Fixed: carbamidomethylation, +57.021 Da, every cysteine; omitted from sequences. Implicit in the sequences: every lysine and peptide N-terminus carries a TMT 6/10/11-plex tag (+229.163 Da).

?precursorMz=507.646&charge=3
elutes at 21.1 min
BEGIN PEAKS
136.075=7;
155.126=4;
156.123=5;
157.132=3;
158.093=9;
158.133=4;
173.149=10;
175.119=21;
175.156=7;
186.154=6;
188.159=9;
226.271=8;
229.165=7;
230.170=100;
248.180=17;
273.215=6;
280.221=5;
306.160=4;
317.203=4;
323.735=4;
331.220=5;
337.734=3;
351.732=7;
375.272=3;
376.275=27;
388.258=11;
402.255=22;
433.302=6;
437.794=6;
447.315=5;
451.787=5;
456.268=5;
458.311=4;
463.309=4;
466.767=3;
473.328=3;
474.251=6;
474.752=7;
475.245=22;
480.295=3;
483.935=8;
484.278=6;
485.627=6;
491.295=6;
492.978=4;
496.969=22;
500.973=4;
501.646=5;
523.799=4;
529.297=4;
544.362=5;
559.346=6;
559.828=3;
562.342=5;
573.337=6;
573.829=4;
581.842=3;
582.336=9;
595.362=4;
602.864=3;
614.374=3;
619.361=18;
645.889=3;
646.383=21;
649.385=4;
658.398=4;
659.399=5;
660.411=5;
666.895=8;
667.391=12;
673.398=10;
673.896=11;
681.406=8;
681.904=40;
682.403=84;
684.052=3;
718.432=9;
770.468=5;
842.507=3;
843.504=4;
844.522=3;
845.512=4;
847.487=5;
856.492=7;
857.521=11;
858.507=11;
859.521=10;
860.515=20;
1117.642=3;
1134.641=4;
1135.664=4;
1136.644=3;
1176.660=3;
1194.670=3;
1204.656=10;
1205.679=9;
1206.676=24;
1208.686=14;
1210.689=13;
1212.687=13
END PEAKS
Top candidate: SKEVGGEK
Confidence in the match: highly likely, 90%
Other possibilities: none
Modified residues: only the fixed ones
Formula: C58[13C]12H120N13[15N]3O20
Matched intensity: 23%
Backbone bonds with an ion: 6 of 7
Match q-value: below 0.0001
Species: Homo sapiens
Measured neutral mass: 1519.916 Da
Residues the ladder does not order: G6-E7
Fragment annotation: 376.275 [y1 +K], 562.342 [y3 +GE], 619.361 [y4 +G], 718.432 [y5 +V], 847.487 [y6 +E], 602.864 [y7++ +K], 317.203 [b1 +S], 337.734 [b2++ +K], 402.255 [b3++ +E], 451.787 [b4++ +V], 480.295 [b5++ +G], 573.337 [b7++ +GE], 501.646 [p-H2O+++], 230.170 [intact tag]

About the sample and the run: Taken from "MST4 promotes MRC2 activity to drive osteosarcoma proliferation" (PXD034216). The sample was prepared from Homo sapiens. Protein digestion was performed with trypsin. How were the spectra acquired? On Orbitrap Fusion, using HCD.